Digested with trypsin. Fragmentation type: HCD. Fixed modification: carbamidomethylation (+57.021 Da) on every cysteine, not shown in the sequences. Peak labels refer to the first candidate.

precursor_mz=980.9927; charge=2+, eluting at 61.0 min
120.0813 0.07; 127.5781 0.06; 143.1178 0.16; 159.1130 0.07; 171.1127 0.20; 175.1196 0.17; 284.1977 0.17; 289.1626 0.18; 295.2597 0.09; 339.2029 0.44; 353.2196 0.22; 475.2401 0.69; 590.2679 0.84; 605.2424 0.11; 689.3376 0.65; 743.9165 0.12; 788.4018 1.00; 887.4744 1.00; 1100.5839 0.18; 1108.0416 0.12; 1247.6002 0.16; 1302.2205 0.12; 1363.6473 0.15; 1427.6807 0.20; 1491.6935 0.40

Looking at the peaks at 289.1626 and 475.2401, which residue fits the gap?
The gap comes to 186.0775. The residue that fits is tryptophan (W), residue mass 186.0793.

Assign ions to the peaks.
175.12 → y1
289.16 → y2
475.24 → y3
590.27 → y4
689.34 → y5
788.40 → y6
887.47 → y7
1100.58 → y9
1491.69 → y12
171.11 → b2
284.20 → b3
353.22 → b4-18
143.12 → a2

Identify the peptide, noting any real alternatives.
* GLLSVEDM[+15.9949]NVVVVDWNR	99%

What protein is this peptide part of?
Lipase member H (LIPH, Q8WWY8), residues 94 to 110.

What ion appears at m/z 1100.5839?
The signal at m/z 1100.5839 corresponds to y9, namely the last 9 residues (NVVVVDWNR), charge 1+.

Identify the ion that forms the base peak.
Identity of m/z 887.4744: y7 - the last 7 residues (VVVDWNR), charge 1+.

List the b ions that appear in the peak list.
b2 and b3.